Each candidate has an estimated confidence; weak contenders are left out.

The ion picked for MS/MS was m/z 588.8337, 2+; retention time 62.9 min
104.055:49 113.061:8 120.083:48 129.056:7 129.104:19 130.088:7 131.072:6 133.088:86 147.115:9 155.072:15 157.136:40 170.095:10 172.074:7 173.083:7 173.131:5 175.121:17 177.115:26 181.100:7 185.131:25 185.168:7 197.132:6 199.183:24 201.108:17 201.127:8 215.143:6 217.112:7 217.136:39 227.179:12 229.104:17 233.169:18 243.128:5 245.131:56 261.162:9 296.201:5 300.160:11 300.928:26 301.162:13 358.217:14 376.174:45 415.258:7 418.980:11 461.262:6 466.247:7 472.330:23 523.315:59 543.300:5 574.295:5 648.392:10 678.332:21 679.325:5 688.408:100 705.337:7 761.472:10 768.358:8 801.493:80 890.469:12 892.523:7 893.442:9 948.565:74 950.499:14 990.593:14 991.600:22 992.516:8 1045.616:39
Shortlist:
1) MPFITDILAR	secure, 99%
Calculated mass: 1175.6373 Da
Mass error: +13.2 ppm
Share of listed intensity explained: 63%
Peaks accounted for: imm(M) = 104.055, imm(F) = 120.083, int. LA-CO = 157.136, y1 = 175.121, int. LA = 185.131, int. IT-H2O = 197.132, int. IL-CO = 199.183, a2 = 201.108, int. IT = 215.143, int. PF-CO = 217.136, int. IL = 227.179, b2 = 229.104, int. FI-CO = 233.169, int. PF = 245.131, int. FI = 261.162, int. PFI = 358.217, b3 = 376.174, y4 = 472.330, y9^2+ = 523.315, int. PFITD = 574.295, y6 = 688.408, b6 = 705.337, y7 = 801.493, y8 = 948.565, y9 = 1045.616

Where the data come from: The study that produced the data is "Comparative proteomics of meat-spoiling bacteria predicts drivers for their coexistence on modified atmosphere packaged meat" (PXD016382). Conditions of this sample: material: bacterial cells; medium: meat simulation medium; time: exponential growth phase. Peptides were generated by digestion with trypsin. Instrument: Q Exactive HF-X (fragmentation by HCD).